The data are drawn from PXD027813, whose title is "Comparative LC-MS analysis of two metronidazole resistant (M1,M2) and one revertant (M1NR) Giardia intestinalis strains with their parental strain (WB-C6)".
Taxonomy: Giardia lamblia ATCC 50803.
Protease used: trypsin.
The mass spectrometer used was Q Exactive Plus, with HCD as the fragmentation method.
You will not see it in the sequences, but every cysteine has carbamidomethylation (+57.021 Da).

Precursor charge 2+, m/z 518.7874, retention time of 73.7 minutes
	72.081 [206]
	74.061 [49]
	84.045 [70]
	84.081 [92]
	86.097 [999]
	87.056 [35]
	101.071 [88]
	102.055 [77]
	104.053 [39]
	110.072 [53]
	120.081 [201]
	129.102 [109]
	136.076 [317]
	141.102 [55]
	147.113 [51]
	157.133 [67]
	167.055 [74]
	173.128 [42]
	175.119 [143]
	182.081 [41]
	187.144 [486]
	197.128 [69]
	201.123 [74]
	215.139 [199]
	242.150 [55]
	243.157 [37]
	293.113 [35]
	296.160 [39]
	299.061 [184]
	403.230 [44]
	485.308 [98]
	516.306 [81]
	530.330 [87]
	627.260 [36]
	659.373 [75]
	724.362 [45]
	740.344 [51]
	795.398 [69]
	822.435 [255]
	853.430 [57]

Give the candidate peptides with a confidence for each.
TLYELLER (0.99)

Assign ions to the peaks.
175.119 y1
530.330 y4
659.373 y5
822.435 y6
215.139 b2
197.128 b2-H2O
74.061 a1
187.144 a2
293.113 YE internal
84.045 imm. E-H2O
86.097 imm. L/I
102.055 imm. E
136.076 imm. Y

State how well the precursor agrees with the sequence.
Computed m/z 518.7873, giving +0.2 ppm error.

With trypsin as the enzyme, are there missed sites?
No.

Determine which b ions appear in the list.
b2.